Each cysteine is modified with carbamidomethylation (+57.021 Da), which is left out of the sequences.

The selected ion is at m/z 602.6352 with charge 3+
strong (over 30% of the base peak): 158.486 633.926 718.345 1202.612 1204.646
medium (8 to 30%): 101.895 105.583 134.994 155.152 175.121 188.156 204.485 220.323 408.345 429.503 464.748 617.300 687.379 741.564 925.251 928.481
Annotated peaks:
175.121  y1 +R
617.300  y5
718.345  y6 +T
928.481  y8 +PL
464.748  y8^2
Candidate: QIHQADGQPLTAEQNR
Certainty: 0.90
Other contenders: none close
Modifications: none; Molecular formula: C74H120N26O27; Calculated monoisotopic mass: 1804.8816 Da; Precursor error: +1.2 ppm; Bond coverage: 4 of 15; Order taken from the database: Q1-Q8, P9-L10, A12-N15

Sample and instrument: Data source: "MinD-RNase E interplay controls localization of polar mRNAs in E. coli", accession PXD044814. Source species: Escherichia coli. Experimental condition: strain: chi1488 (minicell-producing); material: minicells (cell poles); extract: anti-GFP pull-down of MS2-GFP-bound RNA, on-bead tryptic digest. Cleaved with trypsin. The spectra were recorded on Q Exactive Plus. Multiply charged fragments may be listed at their singly charged m/z, since the data were charge-deconvoluted.